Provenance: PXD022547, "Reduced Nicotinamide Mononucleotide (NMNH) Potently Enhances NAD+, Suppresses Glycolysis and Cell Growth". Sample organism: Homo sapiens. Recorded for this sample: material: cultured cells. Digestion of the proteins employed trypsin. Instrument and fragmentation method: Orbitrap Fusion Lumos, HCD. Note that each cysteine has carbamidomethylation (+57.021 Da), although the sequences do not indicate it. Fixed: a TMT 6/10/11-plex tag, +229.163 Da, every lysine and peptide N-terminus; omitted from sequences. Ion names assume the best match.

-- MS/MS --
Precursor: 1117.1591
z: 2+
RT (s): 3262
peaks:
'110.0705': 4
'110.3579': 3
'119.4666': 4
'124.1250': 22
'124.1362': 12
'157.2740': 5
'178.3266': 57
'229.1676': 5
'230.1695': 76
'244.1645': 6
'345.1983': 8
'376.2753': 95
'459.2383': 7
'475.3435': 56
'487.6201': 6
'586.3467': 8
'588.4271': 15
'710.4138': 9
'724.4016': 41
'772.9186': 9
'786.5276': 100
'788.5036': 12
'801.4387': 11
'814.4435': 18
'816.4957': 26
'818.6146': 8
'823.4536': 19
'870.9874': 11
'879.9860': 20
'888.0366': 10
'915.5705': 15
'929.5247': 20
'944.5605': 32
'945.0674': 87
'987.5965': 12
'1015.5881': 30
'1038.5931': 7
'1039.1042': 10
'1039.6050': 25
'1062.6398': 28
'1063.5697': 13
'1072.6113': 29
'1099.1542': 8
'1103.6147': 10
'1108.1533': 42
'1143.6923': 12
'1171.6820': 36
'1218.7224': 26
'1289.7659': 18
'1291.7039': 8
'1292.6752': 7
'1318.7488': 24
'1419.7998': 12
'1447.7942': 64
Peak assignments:
mz,ion
376.2753,y_1
475.3435,y_2
588.4271,y_3
786.5276,y_5
915.5705,y_6
1062.6398,y_7
1218.7224,y_9
1289.7659,y_10
888.0366,y_12^2
945.0674,y_13^2
345.1983,b_1
459.2383,b_2
816.4957,b_3
944.5605,b_4
1015.5881,b_5
1072.6113,b_6
1171.6820,b_7
586.3467,b_7^2
1318.7488,b_8
1447.7942,b_9
724.4016,b_9^2
772.9186,b_10^2
823.4536,b_11^2
879.9860,b_12^2
929.5247,b_13^2
1143.6923,y_8-H2O
814.4435,b_11-H2O^2
870.9874,b_12-H2O^2
788.5036,a_3
987.5965,a_5
1419.7998,a_9
1108.1533,precursor-H2O^2
230.1695,tag ion
Assignment: DNKQAGVFEPTIVK
P(correct): 0.99
Close rivals: none in contention
Modifications: only the fixed ones
Formula: C93[13C]12H172N21[15N]3O28
Calculated monoisotopic mass: 2232.3087 Da
Precursor error: -2.2 ppm
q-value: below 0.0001
Protein match: T-complex protein 1 subunit alpha (TCP1, P17987)
Position in protein: 497-510